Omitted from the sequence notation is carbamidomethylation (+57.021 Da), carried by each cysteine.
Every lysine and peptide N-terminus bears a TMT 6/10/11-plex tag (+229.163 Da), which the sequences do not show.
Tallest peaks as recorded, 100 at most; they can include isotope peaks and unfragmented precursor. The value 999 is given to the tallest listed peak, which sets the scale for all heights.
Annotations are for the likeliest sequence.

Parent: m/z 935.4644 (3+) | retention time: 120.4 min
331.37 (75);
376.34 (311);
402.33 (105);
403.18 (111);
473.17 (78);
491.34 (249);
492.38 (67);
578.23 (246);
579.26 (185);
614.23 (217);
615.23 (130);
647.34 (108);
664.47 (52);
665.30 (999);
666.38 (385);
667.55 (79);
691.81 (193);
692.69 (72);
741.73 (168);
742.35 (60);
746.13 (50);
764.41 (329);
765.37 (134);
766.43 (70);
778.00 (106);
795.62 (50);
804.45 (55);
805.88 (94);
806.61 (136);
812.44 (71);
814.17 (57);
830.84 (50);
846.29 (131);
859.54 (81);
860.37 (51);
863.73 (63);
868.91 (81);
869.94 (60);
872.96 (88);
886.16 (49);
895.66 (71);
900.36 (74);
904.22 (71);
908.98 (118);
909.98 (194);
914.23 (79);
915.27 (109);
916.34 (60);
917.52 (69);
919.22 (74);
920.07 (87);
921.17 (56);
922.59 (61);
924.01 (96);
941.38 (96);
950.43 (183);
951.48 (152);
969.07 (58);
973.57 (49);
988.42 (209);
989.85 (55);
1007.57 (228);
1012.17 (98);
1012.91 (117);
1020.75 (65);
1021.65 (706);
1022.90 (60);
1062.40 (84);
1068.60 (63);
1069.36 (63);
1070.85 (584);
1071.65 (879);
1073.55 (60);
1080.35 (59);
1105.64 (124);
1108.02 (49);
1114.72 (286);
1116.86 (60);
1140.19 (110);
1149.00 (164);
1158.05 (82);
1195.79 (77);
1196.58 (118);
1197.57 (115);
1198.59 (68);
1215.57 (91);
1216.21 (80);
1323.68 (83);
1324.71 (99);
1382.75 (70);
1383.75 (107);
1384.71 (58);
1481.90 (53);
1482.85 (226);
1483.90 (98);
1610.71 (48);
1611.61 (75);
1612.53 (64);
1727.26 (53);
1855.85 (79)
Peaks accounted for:
376.34 y1 +K
491.34 y2 +D
578.23 y3 +S
665.30 y4 +S
764.41 y5 +V
950.43 y6 +W
1323.68 y9 +EDE
868.91 y12++ +QWV
402.33 b2 +TA
614.23 b4 +PD
812.44 b6 +PT
1068.60 b8 +QQ
1196.58 b9 +Q
1382.75 b10 +W
691.81 b10++
1481.90 b11 +V
741.73 b11++
1610.71 b12 +E
805.88 b12++
1070.85 b16++
473.17 y2-H2O
647.34 y4-H2O
1062.40 y7-NH3
924.01 y13-H2O++
1012.17 b15-H2O++
492.38 y2 iso1
666.38 y4 iso1
765.37 y5 iso1
First choice: TAPDPTQQQWVEDEWVSSDK [very high]
Modified residues: only the fixed ones | Theoretical neutral mass: 2803.3706 Da | Error: +0.3 ppm | Share of listed intensity explained: 40% | Cleavages seen: 14 of 19 | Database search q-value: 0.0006 | Taxon: Paratrimastix pyriformis | Precursor neutral mass: 2803.371 Da | Order taken from the database: T1-A2, P3-D4, P5-T6, D13-E14

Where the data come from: Species sampled: Paratrimastix pyriformis. Sample details: material: cells; tmt channels: differential centrifugation subcellular fractions (LOPIT). Protein cleavage by trypsin. MS2 spectra: CID, acquired on Orbitrap Fusion. Expect fragment mass errors of up to 0.5 m/z.